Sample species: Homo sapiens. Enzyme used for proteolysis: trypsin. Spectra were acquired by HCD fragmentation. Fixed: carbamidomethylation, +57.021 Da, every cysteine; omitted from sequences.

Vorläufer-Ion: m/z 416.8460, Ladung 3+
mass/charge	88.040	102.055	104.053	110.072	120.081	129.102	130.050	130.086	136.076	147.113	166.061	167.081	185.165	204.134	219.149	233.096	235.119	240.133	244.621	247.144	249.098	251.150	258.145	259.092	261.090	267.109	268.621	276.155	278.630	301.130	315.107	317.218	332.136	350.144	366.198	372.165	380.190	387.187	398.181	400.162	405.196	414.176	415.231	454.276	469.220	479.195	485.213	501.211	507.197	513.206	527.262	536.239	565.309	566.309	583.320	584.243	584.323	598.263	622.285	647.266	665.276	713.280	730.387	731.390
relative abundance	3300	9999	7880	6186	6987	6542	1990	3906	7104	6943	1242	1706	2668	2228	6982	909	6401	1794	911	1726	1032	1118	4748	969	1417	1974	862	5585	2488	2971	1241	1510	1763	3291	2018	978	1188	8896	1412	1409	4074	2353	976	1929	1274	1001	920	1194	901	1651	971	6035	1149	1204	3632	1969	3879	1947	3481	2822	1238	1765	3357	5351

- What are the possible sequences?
  DPHYAEMEEK [0.99]

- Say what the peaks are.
  88.040	a1
102.055	imm(E)
104.053	imm(M)
110.072	imm(H)
129.102	y1-H2O
130.086	y1-NH3
136.076	imm(Y)
147.113	y1
233.096	EM-CO internal
235.119	PH internal
258.145	y2-H2O
259.092	EE internal
261.090	EM internal
268.621	y4²⁺
276.155	y2
301.130	HY internal
332.136	b3-H2O
350.144	b3
372.165	HYA internal
387.187	y3-H2O
398.181	PHY internal
405.196	y3
469.220	PHYA internal
485.213	a4
513.206	b4
536.239	y4
584.243	b5
598.263	PHYAE internal
647.266	y5-H2O
665.276	y5
713.280	b6

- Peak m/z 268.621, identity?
  The peak at m/z 268.621 is y4²⁺: the last 4 residues (MEEK), charge 2+.